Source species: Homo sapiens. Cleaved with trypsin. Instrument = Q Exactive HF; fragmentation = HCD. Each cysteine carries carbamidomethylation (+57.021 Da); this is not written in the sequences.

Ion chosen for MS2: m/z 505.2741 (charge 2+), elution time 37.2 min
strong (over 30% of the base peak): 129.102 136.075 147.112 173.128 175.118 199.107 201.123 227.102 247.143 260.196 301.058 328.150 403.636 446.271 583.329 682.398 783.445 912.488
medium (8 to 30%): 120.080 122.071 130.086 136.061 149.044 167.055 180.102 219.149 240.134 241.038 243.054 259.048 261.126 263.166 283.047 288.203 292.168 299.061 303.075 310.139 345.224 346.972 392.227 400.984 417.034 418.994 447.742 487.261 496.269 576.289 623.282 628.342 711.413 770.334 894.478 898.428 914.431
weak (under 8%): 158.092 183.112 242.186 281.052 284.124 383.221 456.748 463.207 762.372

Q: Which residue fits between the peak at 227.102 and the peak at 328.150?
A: A residue mass of 101.048, that of threonine (T), matches the observed gap of 101.048.

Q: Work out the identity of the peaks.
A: y1 175.118 | y3 345.224 | y4 446.271 | y5 583.329 | y5++ 292.168 | y6 682.398 | y7 783.445 | y7++ 392.227 | y8 912.488 | y8++ 456.748 | b2 227.102 | b3 328.150 | y1-NH3 158.092 | y7-H2O++ 383.221 | y8-H2O 894.478 | y8-H2O++ 447.742 | b3-H2O 310.139 | a2 199.107 | precursor-H2O++ 496.269 | int TV-CO 173.128 | int TV-H2O 183.112 | int TV 201.123

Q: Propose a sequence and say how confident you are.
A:
- PETVHTAVR (confidence 99%)

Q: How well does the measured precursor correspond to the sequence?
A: The theoretical m/z is 505.2749, which gives an error of -1.6 ppm.